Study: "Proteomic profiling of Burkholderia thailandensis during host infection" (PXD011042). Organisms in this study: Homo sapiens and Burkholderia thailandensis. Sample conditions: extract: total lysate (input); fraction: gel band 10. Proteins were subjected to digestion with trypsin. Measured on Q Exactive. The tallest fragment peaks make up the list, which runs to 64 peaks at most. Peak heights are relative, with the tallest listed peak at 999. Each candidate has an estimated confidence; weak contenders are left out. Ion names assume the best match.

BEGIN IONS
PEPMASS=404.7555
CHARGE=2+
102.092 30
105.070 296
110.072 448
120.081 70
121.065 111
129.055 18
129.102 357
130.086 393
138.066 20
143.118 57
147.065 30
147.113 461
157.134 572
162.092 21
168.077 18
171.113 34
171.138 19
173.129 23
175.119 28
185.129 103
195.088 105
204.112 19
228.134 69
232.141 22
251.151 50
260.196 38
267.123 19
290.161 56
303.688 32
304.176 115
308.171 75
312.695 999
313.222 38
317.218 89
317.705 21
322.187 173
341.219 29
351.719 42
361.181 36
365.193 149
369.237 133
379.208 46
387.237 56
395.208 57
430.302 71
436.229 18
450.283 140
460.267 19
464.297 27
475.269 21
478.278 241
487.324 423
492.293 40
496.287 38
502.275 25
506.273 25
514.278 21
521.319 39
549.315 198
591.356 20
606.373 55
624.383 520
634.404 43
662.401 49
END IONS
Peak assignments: y(1) = 147.113, y(2) = 260.196, y(3) = 317.218, y(4) = 430.302, y(5) = 487.324, y(6) = 624.383, y(6) 2+ = 312.695, y(7) 2+ = 369.237, b(2) = 185.129, b(3) = 322.187, b(4) = 379.208, b(5) = 492.293, b(6) = 549.315, b(7) = 662.401, y(1)-H2O = 129.102, y(1)-NH3 = 130.086, b(3)-H2O = 304.176, a(2) = 157.134, a(5) = 464.297, a(6) = 521.319, a(7) = 634.404, internal GL-CO = 143.118, internal GL = 171.113, internal HG = 195.088, internal GLG = 228.134, internal LH = 251.151, internal LHG = 308.171, internal GLGI = 341.219, internal HGLG = 365.193, imm(H) = 110.072
Matches:
1. ALHGLGIK, confident
Modified residues: none | Elemental formula: C37H65N11O9 | Calculated monoisotopic mass: 807.4967 Da | Mass error: -0.3 ppm | Explained intensity: 78% | Bond coverage: 7 of 7 | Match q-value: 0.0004 | Precursor neutral mass: 807.496 Da